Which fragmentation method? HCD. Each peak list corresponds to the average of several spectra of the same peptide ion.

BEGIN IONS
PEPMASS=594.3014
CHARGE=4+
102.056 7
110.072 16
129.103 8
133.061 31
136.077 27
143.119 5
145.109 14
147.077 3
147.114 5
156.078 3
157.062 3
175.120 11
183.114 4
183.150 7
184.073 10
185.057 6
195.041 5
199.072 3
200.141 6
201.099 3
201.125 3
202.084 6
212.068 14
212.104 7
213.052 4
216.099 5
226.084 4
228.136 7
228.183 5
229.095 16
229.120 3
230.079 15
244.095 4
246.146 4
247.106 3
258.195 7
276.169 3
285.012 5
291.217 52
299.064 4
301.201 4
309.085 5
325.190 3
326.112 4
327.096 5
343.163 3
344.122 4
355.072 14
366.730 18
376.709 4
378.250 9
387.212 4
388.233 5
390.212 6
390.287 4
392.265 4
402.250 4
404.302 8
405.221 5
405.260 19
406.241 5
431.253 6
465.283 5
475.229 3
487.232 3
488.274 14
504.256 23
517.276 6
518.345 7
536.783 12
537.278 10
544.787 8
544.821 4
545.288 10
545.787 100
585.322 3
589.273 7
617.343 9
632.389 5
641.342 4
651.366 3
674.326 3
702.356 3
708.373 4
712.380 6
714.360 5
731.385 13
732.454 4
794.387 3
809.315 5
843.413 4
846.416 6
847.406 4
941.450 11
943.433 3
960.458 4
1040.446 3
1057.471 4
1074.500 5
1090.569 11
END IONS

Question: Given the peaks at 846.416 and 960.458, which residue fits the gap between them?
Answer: The match is asparagine (N): gap 114.042, residue mass 114.043.

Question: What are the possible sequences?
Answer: (itraq4)-VK(itraq4)TDENDPINNDNLNNTR - 99%

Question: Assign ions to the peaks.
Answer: 102.056 (imm. E), 145.109 (whole tag), 175.120 (y1), 276.169 (y2), 325.190 (internal PIN), 343.163 (internal DNL), 344.122 (internal NND), 366.730 (b4++), 390.212 (y3), 431.253 (b5++), 487.232 (y4-NH3), 488.274 (b6++), 504.256 (y4), 536.783 (b7-H2O++), 537.278 (b7-NH3++), 545.787 (b7++), 617.343 (y5), 714.360 (y6-NH3), 731.385 (y6), 732.454 (b4), 846.416 (y7), 847.406 (y7 isotope), 943.433 (y8-NH3), 960.458 (y8), 1057.471 (y9-NH3), 1074.500 (y9), 1090.569 (b7)

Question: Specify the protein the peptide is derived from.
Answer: U1 small nuclear ribonucleoprotein C (PF08_0084, Q8IAW3), residues 185 to 202.